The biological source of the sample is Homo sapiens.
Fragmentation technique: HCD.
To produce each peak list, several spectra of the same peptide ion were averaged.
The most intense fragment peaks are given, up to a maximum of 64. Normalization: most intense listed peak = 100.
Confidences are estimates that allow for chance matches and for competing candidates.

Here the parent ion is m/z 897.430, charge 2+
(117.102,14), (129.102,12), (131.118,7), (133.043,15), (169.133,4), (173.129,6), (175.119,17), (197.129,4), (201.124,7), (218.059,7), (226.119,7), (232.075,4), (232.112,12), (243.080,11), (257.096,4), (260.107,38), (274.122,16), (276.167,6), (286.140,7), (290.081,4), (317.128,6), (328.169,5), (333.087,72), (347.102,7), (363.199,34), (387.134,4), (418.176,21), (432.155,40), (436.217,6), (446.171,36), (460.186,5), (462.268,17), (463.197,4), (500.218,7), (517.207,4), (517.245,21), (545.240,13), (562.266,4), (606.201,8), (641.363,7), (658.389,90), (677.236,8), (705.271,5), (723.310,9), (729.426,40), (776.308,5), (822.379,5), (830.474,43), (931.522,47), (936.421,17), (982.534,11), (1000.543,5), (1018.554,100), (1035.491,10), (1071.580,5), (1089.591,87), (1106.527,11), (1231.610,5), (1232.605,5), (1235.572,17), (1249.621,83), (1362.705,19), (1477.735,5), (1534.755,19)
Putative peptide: VC[+57.0215]GDLC[+57.0215]ASTTAPVVSTR (confidence 99%)
Modifications: carbamidomethylation on C2 and carbamidomethylation on C6; Chemical formula: C72H124N22O27S2; Share of listed intensity explained: 80%; From protein: Keratin, type II cuticular Hb6 (KRT86, O43790); Position in protein: 436-452
Marked peaks: y10 = 1018.554, y6 = 658.389, y11 = 1089.591, y12 = 1249.621, C[+57.0215]GD internal = 333.087, y9 = 931.522, y8 = 830.474, b4 = 432.155, y7 = 729.426, b2 = 260.107, C[+57.0215]GDL internal = 446.171, y3 = 363.199, a5 = 517.245, y13 = 1362.705, y15 = 1534.755, y4 = 462.268, y1 = 175.119, LC[+57.0215] internal = 274.122, imm C(cam) = 133.043, b5 = 545.240, a2 = 232.112, C[+57.0215]G internal = 218.059, y6-17 = 641.363, GDL internal = 286.140, b3 = 317.128, y2 = 276.167, DLC[+57.0215]A internal = 460.186, b7 = 776.308, b6 = 705.271, y10-18 = 1000.543, y11-18 = 1071.580, y14 = 1477.735, y12-17 = 1232.605, y12-18 = 1231.610, PV internal = 197.129, C[+57.0215]A internal = 232.075, PV-28 internal = 169.133